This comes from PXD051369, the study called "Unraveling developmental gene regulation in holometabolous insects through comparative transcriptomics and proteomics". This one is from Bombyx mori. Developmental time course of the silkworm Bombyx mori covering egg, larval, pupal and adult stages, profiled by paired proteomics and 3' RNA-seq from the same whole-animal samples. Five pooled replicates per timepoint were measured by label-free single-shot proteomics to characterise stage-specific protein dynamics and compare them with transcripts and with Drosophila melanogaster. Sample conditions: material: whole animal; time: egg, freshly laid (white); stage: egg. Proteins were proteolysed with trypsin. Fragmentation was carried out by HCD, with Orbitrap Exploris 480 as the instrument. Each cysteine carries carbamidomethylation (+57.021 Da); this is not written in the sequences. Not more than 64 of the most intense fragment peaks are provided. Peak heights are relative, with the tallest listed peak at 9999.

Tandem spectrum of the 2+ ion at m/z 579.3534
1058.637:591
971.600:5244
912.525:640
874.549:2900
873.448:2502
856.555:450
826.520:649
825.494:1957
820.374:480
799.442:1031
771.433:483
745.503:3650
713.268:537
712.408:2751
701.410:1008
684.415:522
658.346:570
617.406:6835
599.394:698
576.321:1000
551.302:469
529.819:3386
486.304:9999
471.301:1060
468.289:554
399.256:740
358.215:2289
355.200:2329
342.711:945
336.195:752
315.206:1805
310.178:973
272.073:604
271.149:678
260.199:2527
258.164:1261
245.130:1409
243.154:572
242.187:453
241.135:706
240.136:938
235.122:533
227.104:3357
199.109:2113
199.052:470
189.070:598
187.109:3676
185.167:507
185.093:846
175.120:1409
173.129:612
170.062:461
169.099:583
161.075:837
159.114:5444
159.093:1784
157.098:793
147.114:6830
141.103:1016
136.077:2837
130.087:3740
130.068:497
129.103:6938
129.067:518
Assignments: y8²⁺ at 486.304 | y1-H2O at 129.103 | y5 at 617.406 | y1 at 147.114 | a2 at 159.114 | y8 at 971.600 | y1-NH3 at 130.087 | b2 at 187.109 | y6 at 745.503 | y9²⁺ at 529.819 | internal PE at 227.104 | y7 at 874.549 | internal PEKPFI at 712.408 | y2 at 260.199 | internal PEK at 355.200 | internal PFI at 358.215 | internal PE-CO at 199.109 | internal PF at 245.130 | internal PFIL at 471.301 | internal SP at 185.093 | internal SP-CO at 157.098 | y9 at 1058.637 | b2-H2O at 169.099 | y2-H2O at 242.187
Suggested sequence: VSPEKPFILK
Est. probability: 0.99
Alternative assignments: none found
Calculated mass: 1156.6856 Da
Explained intensity: 69%
Backbone bonds with an ion: 7 of 9
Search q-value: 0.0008
Order taken from the database: P6-I8